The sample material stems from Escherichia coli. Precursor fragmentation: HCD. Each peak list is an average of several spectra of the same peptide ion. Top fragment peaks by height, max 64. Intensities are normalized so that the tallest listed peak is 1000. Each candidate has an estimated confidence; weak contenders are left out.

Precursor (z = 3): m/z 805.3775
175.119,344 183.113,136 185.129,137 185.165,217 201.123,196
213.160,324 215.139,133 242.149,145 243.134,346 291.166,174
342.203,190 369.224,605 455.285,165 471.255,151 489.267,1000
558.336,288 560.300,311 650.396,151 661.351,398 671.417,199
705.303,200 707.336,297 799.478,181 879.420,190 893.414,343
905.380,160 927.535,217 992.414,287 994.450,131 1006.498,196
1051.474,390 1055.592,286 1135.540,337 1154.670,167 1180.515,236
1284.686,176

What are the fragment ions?
| m/z | ion |
|---|---|
| 291.166 | y3 +GSK |
| 489.267 | y5 +PT |
| 560.300 | y6 +A |
| 661.351 | y7 +T |
| 879.420 | y9 +SM |
| 994.450 | y10 +N(deam) |
| 1051.474 | y11 +G |
| 1180.515 | y12 +E |
| 707.336 | b7 |
| 893.414 | b8 +W |
| 1006.498 | b9 +L |
| 1135.540 | b10 +E |
| 471.255 | y5-H2O |
| 183.113 | b2-NH3 |
| 215.139 | LE-CO internal |
| 243.134 | LE internal |
| 342.203 | LEV internal |

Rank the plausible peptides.
KASDSAFWLEVEGN(deam)SMTAPTGSK
Probability: 99%

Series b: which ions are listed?
b7, b8, b9 and b10.